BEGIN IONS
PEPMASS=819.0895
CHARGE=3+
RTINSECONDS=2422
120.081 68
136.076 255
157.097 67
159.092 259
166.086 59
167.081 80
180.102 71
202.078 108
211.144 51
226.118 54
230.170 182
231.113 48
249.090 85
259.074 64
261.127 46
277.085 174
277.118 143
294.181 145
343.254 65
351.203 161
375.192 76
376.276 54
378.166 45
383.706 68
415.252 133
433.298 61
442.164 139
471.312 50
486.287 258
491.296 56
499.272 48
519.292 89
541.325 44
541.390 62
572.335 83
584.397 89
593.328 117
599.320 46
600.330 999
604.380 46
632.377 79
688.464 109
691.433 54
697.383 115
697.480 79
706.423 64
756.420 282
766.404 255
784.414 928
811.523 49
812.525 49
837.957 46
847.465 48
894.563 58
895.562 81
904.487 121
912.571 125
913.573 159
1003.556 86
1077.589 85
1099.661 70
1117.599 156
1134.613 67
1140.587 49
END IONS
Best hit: (tmt)-GGAANPSPPVGPALGSAGVNIM(ox)EF (confidence 90%)
Mods: a TMT 6/10/11-plex tag on the N-terminus and oxidation on M22
Mass error: +2.1 ppm
Backbone bonds with an ion: 9 of 23
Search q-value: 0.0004
Matched peaks: imm F (120.081) | int(VG) (157.097) | y1 (166.086) | int(GPA) (226.118) | whole tag (230.170) | int(M(ox)E-CO) (249.090) | int(M(ox)E-H2O) (259.074) | int(IM(ox)) (261.127) | int(M(ox)E) (277.085) | y2-H2O (277.118) | int(PPV) (294.181) | int(PPVG) (351.203) | y3-CH4SO (378.166) | b3 (415.252) | y3 (442.164) | b4 (486.287) | int(PPVGPA) (519.292) | a5 (572.335) | b5 (600.330) | b6 (697.383) | a7 (756.420) | b7-H2O (766.404) | b7 (784.414) | b10 (1077.589) | b11 (1134.613)

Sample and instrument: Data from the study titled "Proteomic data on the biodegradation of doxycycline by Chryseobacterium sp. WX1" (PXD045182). Species of origin: Chryseobacterium sp. P567. Experimental condition: strain: WX1; material: cells; time: 24 h; medium: doxycycline degradation medium. The peptides result from digestion with trypsin. Tandem mass spectra were obtained on Orbitrap Exploris 480 by means of HCD fragmentation.